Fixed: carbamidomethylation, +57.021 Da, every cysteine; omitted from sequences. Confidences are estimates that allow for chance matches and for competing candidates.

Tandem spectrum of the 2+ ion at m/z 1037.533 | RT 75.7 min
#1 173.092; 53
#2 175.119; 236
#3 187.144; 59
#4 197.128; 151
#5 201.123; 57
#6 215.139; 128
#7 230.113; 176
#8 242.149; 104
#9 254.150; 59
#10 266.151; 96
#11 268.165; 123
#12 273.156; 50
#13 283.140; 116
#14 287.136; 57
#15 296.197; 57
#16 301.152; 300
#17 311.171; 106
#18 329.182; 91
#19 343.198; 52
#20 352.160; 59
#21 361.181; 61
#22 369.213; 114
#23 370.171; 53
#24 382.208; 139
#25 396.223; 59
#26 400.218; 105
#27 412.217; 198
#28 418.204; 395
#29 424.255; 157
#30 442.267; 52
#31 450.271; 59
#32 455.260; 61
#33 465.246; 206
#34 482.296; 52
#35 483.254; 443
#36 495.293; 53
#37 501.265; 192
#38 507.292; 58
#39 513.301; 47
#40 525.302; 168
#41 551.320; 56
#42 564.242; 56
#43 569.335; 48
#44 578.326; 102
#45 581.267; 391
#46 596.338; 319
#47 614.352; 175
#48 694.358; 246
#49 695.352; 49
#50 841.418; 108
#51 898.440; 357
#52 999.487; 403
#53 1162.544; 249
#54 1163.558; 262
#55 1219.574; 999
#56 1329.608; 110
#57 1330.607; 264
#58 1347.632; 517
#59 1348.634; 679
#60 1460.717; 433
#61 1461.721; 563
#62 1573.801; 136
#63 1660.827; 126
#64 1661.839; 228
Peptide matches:
1. ITAGASLLQGYTGFIYGGER, probability 0.99
Mods: none
Formula: C94H144N24O29
Monoisotopic mass: 2073.0531 Da
Explained intensity: 80%
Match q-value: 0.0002
Protein: Dihydroorotate dehydrogenase (quinone) (pyrD, P9WHL1)
Location: 304-323
Species: Mycobacterium tuberculosis
Residues whose order the peaks leave open: I1-T2, A3-G4, G18-E19
Peak labels: y11 (1219.574) | y12 M+1 (1348.634) | y13 M+1 (1461.721) | y12 (1347.632) | b6-H2O (483.254) | y13 (1460.717) | y9 (999.487) | y4 (418.204) | y5 (581.267) | y8 (898.440) | b7-H2O (596.338) | int TAGA (301.152) | y12-NH3 (1330.607) | y10 M+1 (1163.558) | y10 (1162.544) | y6 (694.358) | y1 (175.119) | y15 M+1 (1661.839) | b6 (501.265) | int TAG (230.113) | b7 (614.352) | b2-H2O (197.128) | y14 (1573.801) | b2 (215.139) | y15 (1660.827) | b3-H2O (268.165) | y7 (841.418) | int LQ (242.149) | int GASL (329.182) | y3 (361.181) | a2 (187.144) | b5-H2O (396.223) | int SL (201.123) | y2-NH3 (287.136) | y5-NH3 (564.242) | int TA (173.092) | b4 (343.198) | int SLLQ (442.267) | y6 M+1 (695.352)

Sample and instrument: The sample under study is from Mycobacterium tuberculosis TBR27. Sample details: material: inner membrane domain fraction; medium: Middlebrook 7H9 with OADC. Proteolytic enzyme: trypsin. The instrument in this experiment was Q Exactive.